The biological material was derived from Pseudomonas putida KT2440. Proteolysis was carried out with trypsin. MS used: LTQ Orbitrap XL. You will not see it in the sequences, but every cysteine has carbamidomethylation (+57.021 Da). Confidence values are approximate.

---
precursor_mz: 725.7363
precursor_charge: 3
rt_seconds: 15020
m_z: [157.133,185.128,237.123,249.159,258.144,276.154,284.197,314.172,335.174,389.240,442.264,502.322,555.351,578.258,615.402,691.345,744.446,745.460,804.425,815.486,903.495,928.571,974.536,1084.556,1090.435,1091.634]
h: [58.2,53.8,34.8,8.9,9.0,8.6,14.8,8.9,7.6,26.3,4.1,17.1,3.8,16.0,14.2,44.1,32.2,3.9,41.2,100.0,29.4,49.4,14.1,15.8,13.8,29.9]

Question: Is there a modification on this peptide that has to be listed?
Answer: None to report.

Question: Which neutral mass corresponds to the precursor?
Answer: 2174.187 Da, the result of (m/z minus 1.00728) times 3.

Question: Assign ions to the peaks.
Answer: [(157.133, "a2"), (185.128, "b2"), (258.144, "y2-H2O"), (276.154, "y2"), (284.197, "b3"), (314.172, "int(LAE)"), (389.240, "y3"), (442.264, "b5"), (502.322, "y4"), (555.351, "b6"), (615.402, "y5"), (744.446, "y6"), (815.486, "y7"), (928.571, "y8"), (1084.556, "b12"), (1091.634, "y9")]

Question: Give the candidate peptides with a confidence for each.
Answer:
  AIVTGITGQDGAYLAELLLEK (confidence 99%)

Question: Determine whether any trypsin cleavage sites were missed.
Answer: No missed sites.

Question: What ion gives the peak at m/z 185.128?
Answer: The signal at m/z 185.128 is annotated b2: the first 2 residues (AI), charge 1+.

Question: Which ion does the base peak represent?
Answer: Identity of m/z 815.486: y7 - the last 7 residues (AELLLEK), charge 1+.

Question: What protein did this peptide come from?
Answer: GDP-mannose 4,6-dehydratase (gmd, Q88LX8), residues 15 to 35.